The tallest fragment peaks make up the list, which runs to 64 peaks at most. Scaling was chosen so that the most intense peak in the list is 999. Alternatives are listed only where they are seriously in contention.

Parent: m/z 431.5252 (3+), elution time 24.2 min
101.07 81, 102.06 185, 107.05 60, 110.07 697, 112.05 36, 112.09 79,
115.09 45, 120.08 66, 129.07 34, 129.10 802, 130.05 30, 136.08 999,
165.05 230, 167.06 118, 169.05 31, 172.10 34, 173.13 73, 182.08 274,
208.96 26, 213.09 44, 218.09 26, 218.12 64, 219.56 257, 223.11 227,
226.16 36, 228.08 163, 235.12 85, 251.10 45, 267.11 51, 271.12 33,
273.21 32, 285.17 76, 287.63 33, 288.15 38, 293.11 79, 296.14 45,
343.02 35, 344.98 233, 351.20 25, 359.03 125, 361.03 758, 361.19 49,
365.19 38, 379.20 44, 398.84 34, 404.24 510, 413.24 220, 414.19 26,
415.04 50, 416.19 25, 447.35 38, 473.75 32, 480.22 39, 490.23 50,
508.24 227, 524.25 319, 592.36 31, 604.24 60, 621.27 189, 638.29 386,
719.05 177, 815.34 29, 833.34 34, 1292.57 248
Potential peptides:
* KSYEM[Oxidation]NGREY (confidence 99%)
Elemental formula: C54H81N15O20S | Calculated monoisotopic mass: 1291.5503 Da | Error: +2.7 ppm | Explained intensity: 31% | Bond coverage: 5 of 9 | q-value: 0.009 | Protein: MAGUK p55 subfamily member 4 (MPP4, Q96JB8) | Protein positions: 467-476 | Organism: Homo sapiens | Order not shown by the fragments: K1-Y3, G7-E9
Matched peaks: imm E at 102.06 | imm R-17 at 112.09 | imm Y at 136.08 | y1 at 182.08 | y2-18 at 293.11 | a3 at 351.20 | b3-18 at 361.19 | b3 at 379.20 | b4-18 at 490.23 | b4 at 508.24 | y4 at 524.25 | y5-17 at 621.27 | y5 at 638.29

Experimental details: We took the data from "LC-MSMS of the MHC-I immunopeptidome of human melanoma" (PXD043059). In terms of species, the sample is from Homo sapiens. The sample: extract: MHC class I immunoprecipitated peptides. Was there a digestion step? No, the peptides were measured without protease treatment. Acquired on orbitrap.